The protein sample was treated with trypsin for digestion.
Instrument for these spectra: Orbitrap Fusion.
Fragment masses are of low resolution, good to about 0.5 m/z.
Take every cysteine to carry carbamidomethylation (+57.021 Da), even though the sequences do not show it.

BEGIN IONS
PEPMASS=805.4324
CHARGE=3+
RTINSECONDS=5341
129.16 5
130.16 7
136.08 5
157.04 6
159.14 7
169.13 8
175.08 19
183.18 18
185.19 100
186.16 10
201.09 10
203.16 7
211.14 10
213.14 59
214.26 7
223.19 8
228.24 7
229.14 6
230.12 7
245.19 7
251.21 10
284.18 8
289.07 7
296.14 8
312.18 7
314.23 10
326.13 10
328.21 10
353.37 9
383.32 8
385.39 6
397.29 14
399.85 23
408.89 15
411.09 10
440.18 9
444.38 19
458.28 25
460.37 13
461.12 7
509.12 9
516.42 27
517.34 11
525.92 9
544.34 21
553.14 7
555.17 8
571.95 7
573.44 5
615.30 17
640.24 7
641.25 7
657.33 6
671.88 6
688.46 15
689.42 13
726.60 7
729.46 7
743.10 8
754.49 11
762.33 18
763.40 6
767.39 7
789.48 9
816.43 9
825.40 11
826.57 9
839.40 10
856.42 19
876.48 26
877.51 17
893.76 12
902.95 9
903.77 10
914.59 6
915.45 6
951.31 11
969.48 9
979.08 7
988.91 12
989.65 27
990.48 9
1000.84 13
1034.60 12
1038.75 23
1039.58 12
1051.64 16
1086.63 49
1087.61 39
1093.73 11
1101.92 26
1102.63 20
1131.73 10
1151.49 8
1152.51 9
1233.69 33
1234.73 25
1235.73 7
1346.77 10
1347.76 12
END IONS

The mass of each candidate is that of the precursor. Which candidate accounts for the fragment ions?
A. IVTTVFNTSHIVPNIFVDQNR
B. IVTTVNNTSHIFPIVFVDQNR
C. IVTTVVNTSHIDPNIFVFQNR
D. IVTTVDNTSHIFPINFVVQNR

IVTTVDNTSHIFPINFVVQNR, candidate D. Ion types: b and y; matched: 14 for A, 16 for B, 12 for C and 19 for D.

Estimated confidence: 99%
Matched peaks:
y1 +R	175.08
y2 +N	289.07
y4 +VQ	516.42
y5 +V	615.30
y7 +NF	876.48
y8 +I	989.65
y9 +P	1086.63
y10 +F	1233.69
y11 +I	1346.77
y15 2+	893.76
y16 2+ +D	951.31
y17 2+ +V	1000.84
y19 2+ +TT	1101.92
b2 +IV	213.14
b3 +T	314.23
y1-H2O	157.04
b4-H2O	397.29
b10-H2O 2+	525.92
a2	185.19
a8	816.43
y4 M+1	517.34
y7 M+1	877.51
y8 M+1	990.48
y9 M+1	1087.61
y10 M+1	1234.73